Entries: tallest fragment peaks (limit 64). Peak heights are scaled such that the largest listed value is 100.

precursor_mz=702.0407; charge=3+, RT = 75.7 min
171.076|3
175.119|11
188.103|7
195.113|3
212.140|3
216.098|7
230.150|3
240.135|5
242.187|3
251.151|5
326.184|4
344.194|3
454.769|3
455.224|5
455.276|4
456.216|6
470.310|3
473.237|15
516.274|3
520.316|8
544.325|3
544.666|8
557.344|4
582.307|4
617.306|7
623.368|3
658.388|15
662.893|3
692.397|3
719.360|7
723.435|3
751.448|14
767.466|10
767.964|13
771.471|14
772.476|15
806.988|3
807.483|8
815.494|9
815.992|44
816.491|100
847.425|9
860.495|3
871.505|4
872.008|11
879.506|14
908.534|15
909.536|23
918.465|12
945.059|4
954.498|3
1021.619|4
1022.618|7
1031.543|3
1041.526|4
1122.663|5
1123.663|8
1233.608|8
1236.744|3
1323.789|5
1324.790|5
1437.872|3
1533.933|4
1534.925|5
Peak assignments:
* 520.316 = y4
* 692.397 = y6 +AT
* 954.498 = y8 +FD
* 1041.526 = y9 +S
* 751.448 = b6
* 879.506 = b7 +Q
* 242.187 = a2
Peptide: (+57.02)-VIRPLDQPSSFDATPYIK
Est. probability: 20%
Competing matches: VIRPLD(+57.02)QPSSFDATPYIK (prob. 10%); other (prob. 70%)
Observed mass: 2103.100 Da

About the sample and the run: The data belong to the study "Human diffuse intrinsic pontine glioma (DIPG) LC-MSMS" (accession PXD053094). The sample material stems from Homo sapiens. Experimental condition: material: anti-Flag immunoprecipitate from whole-cell lysate; extract: Flag affinity pull-down, SDS-PAGE gel bands. The digesting enzyme was trypsin. Mass spectrometer: Q Exactive HF. Fragmentation method: HCD.